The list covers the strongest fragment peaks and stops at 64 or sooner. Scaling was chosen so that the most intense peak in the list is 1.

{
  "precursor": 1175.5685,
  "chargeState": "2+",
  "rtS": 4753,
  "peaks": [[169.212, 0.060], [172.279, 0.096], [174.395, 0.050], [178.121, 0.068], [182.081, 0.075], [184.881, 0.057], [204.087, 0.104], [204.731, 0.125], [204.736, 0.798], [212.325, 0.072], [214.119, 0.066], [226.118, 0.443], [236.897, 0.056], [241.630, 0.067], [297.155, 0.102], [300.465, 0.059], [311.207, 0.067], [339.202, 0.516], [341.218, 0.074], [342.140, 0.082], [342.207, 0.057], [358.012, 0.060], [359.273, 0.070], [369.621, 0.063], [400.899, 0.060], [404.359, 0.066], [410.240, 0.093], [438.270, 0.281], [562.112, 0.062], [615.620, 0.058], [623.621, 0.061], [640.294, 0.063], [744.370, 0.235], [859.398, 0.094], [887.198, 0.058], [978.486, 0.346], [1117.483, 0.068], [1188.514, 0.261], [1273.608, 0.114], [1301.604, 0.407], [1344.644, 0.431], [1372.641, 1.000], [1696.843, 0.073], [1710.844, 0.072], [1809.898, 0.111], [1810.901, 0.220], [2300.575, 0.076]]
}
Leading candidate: MRELVDDEEALAPQIVNGSTY [90%]
Modifications: none
Error: +2.8 ppm
Explained intensity: 60%
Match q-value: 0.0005
Termini: one end was not made by the enzyme
Order taken from the database: M1-D6, P13-I15, N17-T20
Peaks accounted for: 182.081 [y1], 297.155 [int(APQ)], 339.202 [int(PQI)], 341.218 [int(QIV)], 410.240 [int(LAPQ)], 438.270 [int(PQIV)], 640.294 [y6], 744.370 [b6], 859.398 [b7], 978.486 [y9], 1117.483 [b9], 1188.514 [b10], 1273.608 [a11], 1301.604 [b11], 1344.644 [a12], 1372.641 [b12], 1710.844 [b15], 1809.898 [b16], 1810.901 [b16 M+1]

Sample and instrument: The enzyme used for digestion was trypsin. The data come from Q Exactive.